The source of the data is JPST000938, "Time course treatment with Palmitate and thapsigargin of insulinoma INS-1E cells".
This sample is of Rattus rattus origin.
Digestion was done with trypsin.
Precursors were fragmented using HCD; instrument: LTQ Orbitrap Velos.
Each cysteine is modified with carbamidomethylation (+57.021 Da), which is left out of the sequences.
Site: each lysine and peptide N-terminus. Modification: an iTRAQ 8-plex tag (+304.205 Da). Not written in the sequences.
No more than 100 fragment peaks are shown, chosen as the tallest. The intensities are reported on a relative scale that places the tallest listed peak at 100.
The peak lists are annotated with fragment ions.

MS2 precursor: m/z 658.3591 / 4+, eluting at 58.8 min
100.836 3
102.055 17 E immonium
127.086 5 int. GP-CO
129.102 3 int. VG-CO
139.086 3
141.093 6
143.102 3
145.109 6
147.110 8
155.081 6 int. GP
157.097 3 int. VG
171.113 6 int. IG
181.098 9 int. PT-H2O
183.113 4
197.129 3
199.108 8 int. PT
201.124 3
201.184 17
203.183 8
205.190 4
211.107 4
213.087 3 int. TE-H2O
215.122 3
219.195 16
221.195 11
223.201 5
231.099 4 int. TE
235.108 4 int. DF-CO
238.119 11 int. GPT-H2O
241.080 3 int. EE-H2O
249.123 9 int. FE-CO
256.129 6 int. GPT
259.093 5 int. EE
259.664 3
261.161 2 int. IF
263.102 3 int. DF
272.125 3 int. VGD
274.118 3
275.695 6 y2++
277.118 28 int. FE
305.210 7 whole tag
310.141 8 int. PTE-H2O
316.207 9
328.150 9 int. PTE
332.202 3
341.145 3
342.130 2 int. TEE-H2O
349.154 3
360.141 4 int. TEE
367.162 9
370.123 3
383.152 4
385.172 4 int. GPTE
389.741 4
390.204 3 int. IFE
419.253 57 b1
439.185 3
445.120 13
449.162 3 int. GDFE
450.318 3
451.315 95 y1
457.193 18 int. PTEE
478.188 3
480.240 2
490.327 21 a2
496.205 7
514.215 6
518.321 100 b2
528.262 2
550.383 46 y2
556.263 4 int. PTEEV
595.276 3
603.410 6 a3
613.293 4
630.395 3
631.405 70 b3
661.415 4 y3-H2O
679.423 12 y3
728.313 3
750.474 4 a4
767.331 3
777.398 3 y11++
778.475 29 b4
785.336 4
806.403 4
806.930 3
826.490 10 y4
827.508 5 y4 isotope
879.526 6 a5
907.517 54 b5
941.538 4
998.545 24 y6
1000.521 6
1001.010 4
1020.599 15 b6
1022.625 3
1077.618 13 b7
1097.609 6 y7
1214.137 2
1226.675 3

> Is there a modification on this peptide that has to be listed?
Negative.

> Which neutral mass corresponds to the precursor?
Taking the proton mass 1.00728 off the m/z and then multiplying by 4 gives 2629.407 Da.

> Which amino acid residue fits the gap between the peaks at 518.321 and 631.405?
The difference is 113.084, which corresponds to leucine or isoleucine (L/I), residue mass 113.084.

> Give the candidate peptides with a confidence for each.
* NVIFEIGPTEEVGDFEVK 0.99